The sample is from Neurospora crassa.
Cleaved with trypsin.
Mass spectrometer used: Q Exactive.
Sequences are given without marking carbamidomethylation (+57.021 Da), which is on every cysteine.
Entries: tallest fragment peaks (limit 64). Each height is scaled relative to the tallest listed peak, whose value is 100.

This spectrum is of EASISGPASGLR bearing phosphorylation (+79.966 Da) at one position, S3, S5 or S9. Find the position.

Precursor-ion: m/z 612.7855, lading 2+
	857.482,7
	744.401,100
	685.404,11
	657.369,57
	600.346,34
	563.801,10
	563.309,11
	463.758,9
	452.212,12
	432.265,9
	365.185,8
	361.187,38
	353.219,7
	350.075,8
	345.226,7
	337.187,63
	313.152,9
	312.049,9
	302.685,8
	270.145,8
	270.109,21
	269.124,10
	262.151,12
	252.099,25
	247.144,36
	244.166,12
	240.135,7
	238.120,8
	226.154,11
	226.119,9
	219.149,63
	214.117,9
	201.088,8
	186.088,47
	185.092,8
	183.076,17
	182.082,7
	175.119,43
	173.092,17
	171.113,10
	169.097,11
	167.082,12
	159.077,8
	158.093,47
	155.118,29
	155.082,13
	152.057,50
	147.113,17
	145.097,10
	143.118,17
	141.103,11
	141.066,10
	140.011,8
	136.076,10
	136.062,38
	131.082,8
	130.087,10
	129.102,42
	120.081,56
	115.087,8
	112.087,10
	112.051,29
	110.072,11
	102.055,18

The modification sits at S3, so the peptide is EAS[Phospho]ISGPASGLR. Looking at y8 at 744.401 and y9 at 857.482, the match is with S3, not with S5. Fits S3, not S9: y6 at 600.346, y7 at 657.369 and y8 at 744.401.

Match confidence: 0.99
Fragment ions: 744.401 = y8, 657.369 = y7, 158.093 = y1-17, 175.119 = y1, 600.346 = y6, 270.109 = b3-98, 102.055 = a1, 173.092 = a2, 183.076 = b2-18, 563.801 = p-98^2, 112.087 = imm. R-17, 432.265 = y4, 313.152 = internal SGPA, 463.758 = y10-98^2, 226.119 = internal GPA, 201.088 = b2, 350.075 = b3-18, 345.226 = y3, 857.482 = y9